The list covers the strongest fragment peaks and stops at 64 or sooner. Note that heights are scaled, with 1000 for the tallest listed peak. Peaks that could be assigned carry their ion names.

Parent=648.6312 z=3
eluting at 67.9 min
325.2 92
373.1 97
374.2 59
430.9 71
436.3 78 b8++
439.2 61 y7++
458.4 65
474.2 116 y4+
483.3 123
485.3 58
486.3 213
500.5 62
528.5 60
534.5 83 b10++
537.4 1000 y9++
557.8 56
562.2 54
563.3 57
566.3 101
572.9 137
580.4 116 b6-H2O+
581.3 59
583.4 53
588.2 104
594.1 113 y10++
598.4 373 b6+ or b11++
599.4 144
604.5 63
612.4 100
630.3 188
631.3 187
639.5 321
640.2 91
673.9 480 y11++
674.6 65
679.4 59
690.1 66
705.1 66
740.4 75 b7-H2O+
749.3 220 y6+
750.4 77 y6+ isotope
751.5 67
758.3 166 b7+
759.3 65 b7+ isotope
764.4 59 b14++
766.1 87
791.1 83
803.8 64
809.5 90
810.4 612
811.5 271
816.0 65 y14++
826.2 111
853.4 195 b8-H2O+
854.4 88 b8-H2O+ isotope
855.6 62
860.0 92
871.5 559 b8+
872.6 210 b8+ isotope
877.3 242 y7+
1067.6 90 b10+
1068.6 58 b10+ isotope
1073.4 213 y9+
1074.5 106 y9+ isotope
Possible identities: {"LLSQGVC[+57.0215]IPVQDC[+57.0215]GC[+57.0215]TH": "99%"}
Formula: C79H130N24O27S3
Error: +0.9 ppm
Intensity explained: 53%
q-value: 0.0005
Species: Homo sapiens
Neutral mass: 1942.872 Da
Specificity: one end was not made by the enzyme

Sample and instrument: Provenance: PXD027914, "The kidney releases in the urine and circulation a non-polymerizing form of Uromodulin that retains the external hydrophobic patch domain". Species: Homo sapiens. Recorded for this sample: method: Orbitrap Fusion Lumos, chymotrypsin digest, CID. Proteolytic enzyme: chymotrypsin. Fragmentation by CID. MS2 resolution: low (0.5 m/z tolerance).